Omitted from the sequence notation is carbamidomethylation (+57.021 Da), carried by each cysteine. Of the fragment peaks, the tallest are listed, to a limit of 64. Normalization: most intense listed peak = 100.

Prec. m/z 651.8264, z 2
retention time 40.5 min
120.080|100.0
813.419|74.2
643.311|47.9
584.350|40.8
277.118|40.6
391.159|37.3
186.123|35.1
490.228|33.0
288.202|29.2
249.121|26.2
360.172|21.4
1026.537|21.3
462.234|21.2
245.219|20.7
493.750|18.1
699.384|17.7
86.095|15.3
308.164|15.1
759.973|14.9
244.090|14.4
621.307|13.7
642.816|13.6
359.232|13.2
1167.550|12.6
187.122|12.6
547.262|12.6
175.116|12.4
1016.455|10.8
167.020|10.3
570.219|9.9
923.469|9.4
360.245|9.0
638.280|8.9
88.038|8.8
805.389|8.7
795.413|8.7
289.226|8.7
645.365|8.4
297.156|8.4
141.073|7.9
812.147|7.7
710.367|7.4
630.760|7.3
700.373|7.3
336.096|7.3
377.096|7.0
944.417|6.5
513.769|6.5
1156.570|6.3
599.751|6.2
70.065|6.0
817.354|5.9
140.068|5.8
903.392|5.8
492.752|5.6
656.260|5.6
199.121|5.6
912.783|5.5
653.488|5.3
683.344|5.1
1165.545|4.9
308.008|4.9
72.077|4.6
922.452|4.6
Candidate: FENVNDPQALR
How sure: near certain, 99%
Chemical formula: C56H87N17O19
Monoisotopic mass: 1301.6364 Da
Explained intensity: 59%
Bonds covered: 8 of 10
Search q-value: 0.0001
Source protein: PH domain-containing protein (HFX_1272, I3R425)
Position in protein: 162-172
Neutral mass: 1301.638 Da
Fragment ions:
| m/z | ion |
|---|---|
| 120.08 | Imm-F |
| 813.42 | y(7) |
| 643.31 | parent-NH3²⁺ |
| 584.35 | y(5) |
| 277.12 | b(2) |
| 391.16 | b(3) |
| 490.23 | b(4) |
| 288.20 | y(2) |
| 249.12 | a(2) |
| 1026.54 | y(9) |
| 462.23 | a(4) |
| 699.38 | y(6) |
| 86.10 | Imm-L/I |
| 244.09 | int(EN) |
| 642.82 | parent-H2O²⁺ |
| 175.12 | y(1) |
| 88.04 | Imm-D |
| 795.41 | y(7)-H2O |
| 297.16 | int(PQA) |
| 944.42 | b(8) |
| 513.77 | y(9)²⁺ |
| 70.07 | Imm-P |

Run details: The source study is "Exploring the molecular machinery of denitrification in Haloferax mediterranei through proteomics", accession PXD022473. Biological source: Haloferax mediterranei ATCC 33500. Sample conditions: strain: R-4 (ATCC 33500); material: membrane fraction (detergent micelles); genotype: wild type; treatment: anaerobic with 50 mM nitrate (denitrifying); time: 6 days anaerobic incubation; medium: 20% salt water with 0.5% yeast extract; extract: Triton X-100 solubilised membrane proteins; method: reversed-phase peptide LC, positive ESI QTOF, Auto MS/MS. Digestion was done with trypsin. Fragment ions were generated by CID.